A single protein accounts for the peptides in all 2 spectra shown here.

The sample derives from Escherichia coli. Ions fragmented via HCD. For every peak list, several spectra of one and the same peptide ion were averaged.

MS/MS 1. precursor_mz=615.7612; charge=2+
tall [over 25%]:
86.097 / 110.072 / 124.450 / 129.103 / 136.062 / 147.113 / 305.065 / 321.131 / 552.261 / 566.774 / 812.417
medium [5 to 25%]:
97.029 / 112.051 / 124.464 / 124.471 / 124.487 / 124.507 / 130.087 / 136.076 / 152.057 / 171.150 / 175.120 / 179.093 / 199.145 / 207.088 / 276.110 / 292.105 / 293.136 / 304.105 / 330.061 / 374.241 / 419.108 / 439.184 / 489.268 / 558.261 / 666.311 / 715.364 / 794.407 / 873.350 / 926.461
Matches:
1) S(ph)HNPPEDGGIK (99%)
Peak labels: 147.113 y1, 374.241 y4, 489.268 y5, 715.364 y7, 812.417 y8, 926.461 y9, 305.065 b2, 419.108 b3, 129.103 y1-H2O, 130.087 y1-NH3, 794.407 y8-H2O, 207.088 b2-H3PO4, 321.131 b3-H3PO4, 873.350 b9-H3PO4, 566.774 precursor-H3PO4 2+, 439.184 PPED internal, 86.097 Imm-L/I, 110.072 Imm-H

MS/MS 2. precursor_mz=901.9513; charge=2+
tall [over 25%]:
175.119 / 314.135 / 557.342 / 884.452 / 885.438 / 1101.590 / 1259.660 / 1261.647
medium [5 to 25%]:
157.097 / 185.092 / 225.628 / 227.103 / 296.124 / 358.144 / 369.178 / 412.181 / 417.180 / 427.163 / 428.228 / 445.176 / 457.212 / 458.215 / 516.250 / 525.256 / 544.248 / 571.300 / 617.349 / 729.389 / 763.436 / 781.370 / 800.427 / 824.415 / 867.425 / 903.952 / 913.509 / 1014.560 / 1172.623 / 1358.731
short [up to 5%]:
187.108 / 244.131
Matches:
1) SPEMVSASTLAGDPITAR (99%)
Peak labels: 175.119 y1, 557.342 y5, 729.389 y7, 800.427 y8, 913.509 y9, 1014.560 y10, 1101.590 y11, 1172.623 y12, 1259.660 y13, 1358.731 y14, 185.092 b2, 314.135 b3, 445.176 b4, 544.248 b5, 296.124 b3-H2O, 427.163 b4-H2O, 157.097 a2, 417.180 a4, 516.250 a5, 187.108 VS internal, 227.103 PE internal, 358.144 PEM internal, 457.212 PEMV internal

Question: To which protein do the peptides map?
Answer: Phosphoglucomutase (pgm, P36938).

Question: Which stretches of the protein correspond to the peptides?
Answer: SHNPPEDGGIK (146-156), SPEMVSASTLAGDPITAR (464-481).

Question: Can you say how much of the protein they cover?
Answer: 29 of 546 residues covered (5%).